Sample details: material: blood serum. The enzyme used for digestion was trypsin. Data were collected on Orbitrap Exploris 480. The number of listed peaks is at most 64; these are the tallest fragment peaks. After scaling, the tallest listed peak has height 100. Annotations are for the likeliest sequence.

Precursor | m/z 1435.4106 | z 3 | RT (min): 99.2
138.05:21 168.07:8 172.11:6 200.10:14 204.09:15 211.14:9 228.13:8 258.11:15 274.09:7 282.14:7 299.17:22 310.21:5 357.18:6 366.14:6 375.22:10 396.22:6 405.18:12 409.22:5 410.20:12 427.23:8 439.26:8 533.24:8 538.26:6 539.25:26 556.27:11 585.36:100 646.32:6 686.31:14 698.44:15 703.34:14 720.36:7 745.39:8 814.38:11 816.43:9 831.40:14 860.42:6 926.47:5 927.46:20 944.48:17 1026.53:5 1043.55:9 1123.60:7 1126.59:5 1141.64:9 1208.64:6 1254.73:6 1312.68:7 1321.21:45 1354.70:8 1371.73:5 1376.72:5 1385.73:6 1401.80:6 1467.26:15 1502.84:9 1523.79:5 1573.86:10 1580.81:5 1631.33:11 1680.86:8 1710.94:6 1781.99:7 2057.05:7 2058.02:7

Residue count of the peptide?
It has 38 residues.

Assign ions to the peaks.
{"172.11": "a2", "200.10": "b2", "211.14": "int. LP", "228.13": "int. VQ", "258.11": "int. QE", "282.14": "b3-NH3", "299.17": "b3", "310.21": "int. PLV", "357.18": "int. VQE", "375.22": "y3", "396.22": "int. PQGI", "405.18": "int. QEF", "409.22": "b4-H2O", "410.20": "b4-NH3", "427.23": "b4", "439.26": "int. PLVE", "533.24": "int. QEFQ", "538.26": "b5-H2O", "539.25": "b5-NH3", "556.27": "b5", "585.36": "y5", "646.32": "int. PQGISY", "686.31": "b6-NH3", "698.44": "y6", "703.34": "b6", "814.38": "b7-NH3", "831.40": "b7", "926.47": "b8-H2O", "927.46": "b8-NH3", "944.48": "b8", "1026.53": "b9-NH3", "1043.55": "b9", "1123.60": "y20++", "1126.59": "b10-H2O", "1141.64": "y10", "1208.64": "y22++", "1254.73": "y11", "1312.68": "y24-NH3++", "1321.21": "y24++", "1354.70": "b12-NH3", "1371.73": "b12", "1376.72": "y25-H2O++", "1385.73": "y25++", "1401.80": "y12", "1467.26": "y26++", "1502.84": "y13", "1523.79": "y27++", "1580.81": "y28++", "1631.33": "y29++", "1680.86": "y30++", "1710.94": "y15", "1781.99": "y16"}

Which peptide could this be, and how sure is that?
QAVQEFQIVTNIYEPQGISYVDAHATFLSNELLPLVEK
Conf.: 0.99

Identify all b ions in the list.
b2, b3, b4, b5, b6, b7, b8, b9 and b12.